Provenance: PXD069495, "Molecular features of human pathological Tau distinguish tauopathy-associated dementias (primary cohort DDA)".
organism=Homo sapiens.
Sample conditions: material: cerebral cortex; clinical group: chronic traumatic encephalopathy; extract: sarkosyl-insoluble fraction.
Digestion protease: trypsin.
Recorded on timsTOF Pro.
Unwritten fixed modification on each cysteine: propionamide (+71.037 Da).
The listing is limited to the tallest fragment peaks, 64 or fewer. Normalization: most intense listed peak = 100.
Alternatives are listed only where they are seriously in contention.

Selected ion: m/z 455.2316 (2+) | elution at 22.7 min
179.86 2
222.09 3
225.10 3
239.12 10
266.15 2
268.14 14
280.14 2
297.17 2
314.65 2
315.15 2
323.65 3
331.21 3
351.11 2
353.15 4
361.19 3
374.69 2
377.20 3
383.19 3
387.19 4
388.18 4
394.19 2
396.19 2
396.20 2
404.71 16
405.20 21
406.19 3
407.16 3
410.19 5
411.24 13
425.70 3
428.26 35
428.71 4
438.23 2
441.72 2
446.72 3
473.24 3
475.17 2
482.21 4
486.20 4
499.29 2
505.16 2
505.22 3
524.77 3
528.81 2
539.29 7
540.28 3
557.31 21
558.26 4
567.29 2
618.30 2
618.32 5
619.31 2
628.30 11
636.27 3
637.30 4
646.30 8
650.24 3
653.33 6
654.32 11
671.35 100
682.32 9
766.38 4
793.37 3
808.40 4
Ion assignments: y6 671.35; y4 428.26; y5 557.31; y7^2+ 404.71; y4-NH3 411.24; y6-NH3 654.32; b2 239.12; y5-H2O 539.29; y6-H2O 653.33; y7 808.40; b4 482.21; b3 353.15; y5-NH3 540.28; b6 636.27; int(EPGV) 383.19; y3 331.21; parent-NH3^2+ 446.72; y7-NH3^2+ 396.19
Ranked matches:
  THNEPGVR, probability 0.99
Chemical formula: C37H60N14O13; Calculated monoisotopic mass: 908.4464 Da; Backbone bonds with an ion: 6 of 7; Species: Homo sapiens; Order not fixed by the main ion series: V7-R8